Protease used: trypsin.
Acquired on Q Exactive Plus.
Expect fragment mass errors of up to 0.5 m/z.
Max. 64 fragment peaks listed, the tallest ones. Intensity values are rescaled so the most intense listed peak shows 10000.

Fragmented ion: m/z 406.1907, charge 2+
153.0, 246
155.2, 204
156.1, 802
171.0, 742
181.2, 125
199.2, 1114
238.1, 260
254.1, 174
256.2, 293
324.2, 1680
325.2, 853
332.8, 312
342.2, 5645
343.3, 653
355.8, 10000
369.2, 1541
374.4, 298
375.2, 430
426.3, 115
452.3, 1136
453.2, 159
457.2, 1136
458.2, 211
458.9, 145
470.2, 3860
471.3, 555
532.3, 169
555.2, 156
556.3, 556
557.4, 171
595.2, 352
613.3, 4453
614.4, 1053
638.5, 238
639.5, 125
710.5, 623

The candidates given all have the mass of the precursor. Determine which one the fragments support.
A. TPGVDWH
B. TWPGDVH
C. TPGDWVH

Which one? A, TPGVDWH. Matched b and y ions by option: 10 for A, 4 for B and 8 for C.

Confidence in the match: 99%
Fragment assignments: y(1)+ 156.1; y(2)+ 342.2; y(3)+ 457.2; y(4)+ 556.3; y(5)+ 613.3; y(6)+ 710.5; y(6)++ 355.8; b(2)+ 199.2; b(3)+ 256.2; b(5)+ 470.2; y(2)-H2O+ 324.2; y(5)-H2O+ 595.2; b(3)-H2O+ 238.1; b(5)-H2O+ 452.3; a(2)+ 171.0; b(5)-H2O+ 13C 453.2; y(3)+ 13C 458.2; b(5)+ 13C 471.3; y(4)+ 13C 557.4; y(5)+ 13C 614.4